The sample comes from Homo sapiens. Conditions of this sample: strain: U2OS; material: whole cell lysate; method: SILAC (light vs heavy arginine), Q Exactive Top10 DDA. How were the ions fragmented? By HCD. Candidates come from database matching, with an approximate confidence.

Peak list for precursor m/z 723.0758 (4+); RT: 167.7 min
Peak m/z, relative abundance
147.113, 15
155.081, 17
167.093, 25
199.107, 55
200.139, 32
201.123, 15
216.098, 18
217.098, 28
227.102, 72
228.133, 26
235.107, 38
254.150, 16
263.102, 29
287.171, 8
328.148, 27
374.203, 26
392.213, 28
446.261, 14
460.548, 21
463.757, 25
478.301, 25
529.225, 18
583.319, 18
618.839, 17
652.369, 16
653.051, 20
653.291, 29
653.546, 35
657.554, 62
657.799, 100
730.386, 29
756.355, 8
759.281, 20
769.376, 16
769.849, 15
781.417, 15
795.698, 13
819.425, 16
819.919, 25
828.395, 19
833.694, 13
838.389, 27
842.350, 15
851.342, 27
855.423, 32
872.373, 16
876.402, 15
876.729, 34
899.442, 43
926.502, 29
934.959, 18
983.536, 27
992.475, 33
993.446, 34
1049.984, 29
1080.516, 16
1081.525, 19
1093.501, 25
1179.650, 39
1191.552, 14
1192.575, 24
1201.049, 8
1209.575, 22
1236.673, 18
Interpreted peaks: 983.536 y9, 1236.673 y12, 618.839 y12++, 819.425 y15++, 899.442 y16++, 934.959 y17++, 992.475 y18++, 1049.984 y19++, 1093.501 y20++, 1201.049 y22++, 876.402 y24+++, 657.554 y24++++, 263.102 b2, 235.107 a2, 657.799 y24++++ isotope, 876.729 y24+++ isotope
Candidates:
* FDPETNSDDAC(cam)TYHPGVPVFHDALKG, 90%
PTMs: carbamidomethylation on C11 | Elemental formula: C127H181N33O43S | Calculated monoisotopic mass: 2888.2712 Da | Precursor error: +1.0 ppm | Matched intensity: 32% | Taxon: Homo sapiens | Neutral mass: 2888.274 Da | Order not fixed by the main ion series: F1-D2, P3-E4, T5-N6, T12-H14, P15-V17, P18-G26